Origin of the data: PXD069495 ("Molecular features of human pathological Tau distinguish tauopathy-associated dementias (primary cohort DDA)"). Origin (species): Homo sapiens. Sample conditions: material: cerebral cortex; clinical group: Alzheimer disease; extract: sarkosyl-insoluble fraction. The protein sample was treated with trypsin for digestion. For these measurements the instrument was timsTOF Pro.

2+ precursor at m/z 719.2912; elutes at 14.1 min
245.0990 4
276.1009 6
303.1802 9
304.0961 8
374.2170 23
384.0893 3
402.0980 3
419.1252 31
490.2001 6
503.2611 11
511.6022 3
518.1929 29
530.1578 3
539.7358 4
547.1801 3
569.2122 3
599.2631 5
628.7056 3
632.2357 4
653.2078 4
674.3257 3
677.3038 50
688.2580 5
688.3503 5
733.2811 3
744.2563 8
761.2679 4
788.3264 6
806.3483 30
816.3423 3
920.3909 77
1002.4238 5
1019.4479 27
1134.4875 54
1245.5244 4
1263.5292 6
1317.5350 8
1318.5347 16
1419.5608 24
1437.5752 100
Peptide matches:
  C(pam)EDVNEC(pam)EAQR (99%)
Modifications: propionamide on C1 and propionamide on C7; Formula: C54H88N18O24S2; Calculated mass: 1436.5660 Da; Precursor error: +1.3 ppm; Share of listed intensity explained: 83%; Bond coverage: 9 of 10; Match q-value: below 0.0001; From protein: Fibulin-2 (FBLN2, P98095); Protein positions: 941-951; Protein's organism: Homo sapiens; Precursor neutral mass: 1436.568 Da; Residues whose order the peaks leave open: Q10-R11
Assignments: [(276.1009, "a2+"), (303.1802, "y2+"), (304.0961, "b2+"), (374.2170, "y3+"), (419.1252, "b3+"), (490.2001, "a4+"), (503.2611, "y4+"), (518.1929, "b4+"), (547.1801, "int. NEC(pam)E"), (632.2357, "b5+"), (677.3038, "y5+"), (733.2811, "a6+"), (744.2563, "b6-NH3+"), (761.2679, "b6+"), (788.3264, "y6-H2O+"), (806.3483, "y6+"), (920.3909, "y7+"), (1002.4238, "y8-NH3+"), (1019.4479, "y8+"), (1134.4875, "y9+"), (1245.5244, "y10-H2O+"), (1263.5292, "y10+"), (1437.5752, "precursor+")]